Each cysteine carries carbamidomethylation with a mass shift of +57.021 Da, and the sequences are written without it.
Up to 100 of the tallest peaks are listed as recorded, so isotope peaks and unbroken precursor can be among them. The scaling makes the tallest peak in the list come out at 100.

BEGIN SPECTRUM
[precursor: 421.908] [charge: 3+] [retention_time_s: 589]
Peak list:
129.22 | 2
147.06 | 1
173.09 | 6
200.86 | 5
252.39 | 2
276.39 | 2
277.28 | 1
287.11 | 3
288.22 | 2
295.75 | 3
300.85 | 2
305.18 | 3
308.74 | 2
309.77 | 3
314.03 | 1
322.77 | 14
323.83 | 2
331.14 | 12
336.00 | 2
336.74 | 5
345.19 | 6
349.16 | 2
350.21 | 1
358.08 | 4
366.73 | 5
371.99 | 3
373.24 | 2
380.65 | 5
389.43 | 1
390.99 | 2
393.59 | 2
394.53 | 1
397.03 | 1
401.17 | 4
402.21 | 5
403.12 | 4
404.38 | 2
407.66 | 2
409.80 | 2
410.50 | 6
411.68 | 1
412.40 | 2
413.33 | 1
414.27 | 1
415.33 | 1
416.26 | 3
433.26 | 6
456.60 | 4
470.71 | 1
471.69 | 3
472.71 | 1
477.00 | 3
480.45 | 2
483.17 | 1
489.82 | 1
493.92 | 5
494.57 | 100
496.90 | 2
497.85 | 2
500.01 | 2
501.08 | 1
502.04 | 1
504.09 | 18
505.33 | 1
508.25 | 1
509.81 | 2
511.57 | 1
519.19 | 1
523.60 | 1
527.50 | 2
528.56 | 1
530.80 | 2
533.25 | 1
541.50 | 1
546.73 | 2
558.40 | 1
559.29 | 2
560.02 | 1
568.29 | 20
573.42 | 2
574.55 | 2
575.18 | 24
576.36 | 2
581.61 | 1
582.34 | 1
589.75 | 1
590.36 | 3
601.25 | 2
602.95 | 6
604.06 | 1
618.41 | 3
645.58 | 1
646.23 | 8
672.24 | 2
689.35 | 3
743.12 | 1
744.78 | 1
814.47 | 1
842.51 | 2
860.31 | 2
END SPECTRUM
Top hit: KFKDVAAAQGTK (prob. 0.99)
Molecular formula: C56H94N16O17; Monoisotopic mass: 1262.6983 Da; Intensity explained: 50%; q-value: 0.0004; Protein match: Dihydrolipoamide acetyltransferase component of pyruvate dehydrogenase complex (C8U37_101219, A0A2T5IRD0)
Explained peaks: 287.11 [y3-18]; 305.18 [y3]; 345.19 [b6(2+)]; 380.65 [b7(2+)]; 433.26 [y4]; 494.57 [y10(2+)]; 504.09 [y5]; 568.29 [y11(2+)]; 575.18 [y6]; 576.36 [y6 M+1]; 618.41 [b5]; 646.23 [y7]; 689.35 [b6]

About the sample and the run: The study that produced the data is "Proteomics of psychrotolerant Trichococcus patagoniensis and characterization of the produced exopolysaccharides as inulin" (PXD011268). The sample comes from Trichococcus patagoniensis. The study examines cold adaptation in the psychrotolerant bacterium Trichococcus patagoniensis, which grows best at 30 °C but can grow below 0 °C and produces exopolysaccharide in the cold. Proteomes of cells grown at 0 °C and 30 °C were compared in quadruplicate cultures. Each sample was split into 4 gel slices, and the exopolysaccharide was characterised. Experimental condition: strain: DSM 18806T; material: cells; treatment: growth at 0 °C; extract: French press lysate, in-gel tryptic digest; fraction: gel slice b. The digestion used trypsin. The measurements used LTQ Orbitrap as the mass spectrometer and CID for fragmentation. MS2 resolution: low (0.5 m/z tolerance).